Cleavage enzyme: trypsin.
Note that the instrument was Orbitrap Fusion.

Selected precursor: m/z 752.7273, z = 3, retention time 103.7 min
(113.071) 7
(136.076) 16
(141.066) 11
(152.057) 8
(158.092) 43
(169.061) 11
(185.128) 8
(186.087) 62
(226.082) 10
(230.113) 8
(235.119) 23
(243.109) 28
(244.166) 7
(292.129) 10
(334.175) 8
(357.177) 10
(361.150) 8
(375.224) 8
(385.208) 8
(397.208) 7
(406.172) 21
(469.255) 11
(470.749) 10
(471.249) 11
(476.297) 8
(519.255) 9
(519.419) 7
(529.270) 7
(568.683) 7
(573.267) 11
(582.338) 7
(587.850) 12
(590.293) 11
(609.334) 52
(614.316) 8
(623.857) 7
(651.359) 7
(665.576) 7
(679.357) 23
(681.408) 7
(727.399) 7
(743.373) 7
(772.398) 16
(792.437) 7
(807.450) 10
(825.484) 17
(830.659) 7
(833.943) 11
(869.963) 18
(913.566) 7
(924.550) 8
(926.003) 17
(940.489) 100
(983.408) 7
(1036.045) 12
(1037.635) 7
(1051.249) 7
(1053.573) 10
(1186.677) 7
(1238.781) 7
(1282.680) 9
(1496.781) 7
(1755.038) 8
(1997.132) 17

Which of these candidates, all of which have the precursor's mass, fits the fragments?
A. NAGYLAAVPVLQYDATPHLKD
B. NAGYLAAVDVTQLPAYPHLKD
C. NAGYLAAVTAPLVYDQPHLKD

Pick B, NAGYLAAVDVTQLPAYPHLKD. Looking at matched b and y ions, we get 11 for A, 16 for B and 12 for C.

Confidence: secure, 99%
Labelled peaks:
ion	m/z
imm(Y)	136.076
a2	158.092
b2-NH3	169.061
int. LA	185.128
b2	186.087
b3-NH3	226.082
int. TQ	230.113
int. PH	235.119
b3	243.109
int. AGY	292.129
int. GYL	334.175
int. AAVD	357.177
y3	375.224
int. AVDV	385.208
b4	406.172
y8++	470.749
y8++ iso1	471.249
int. PHLK	476.297
b5	519.255
b6-NH3	573.267
b6	590.293
y5	609.334
int. PAYPHL	679.357
b8-NH3	743.373
y6	772.398
y15++	833.943
y17++	926.003
y8	940.489
y19++	1036.045
y9	1053.573
y11	1282.680
y13	1496.781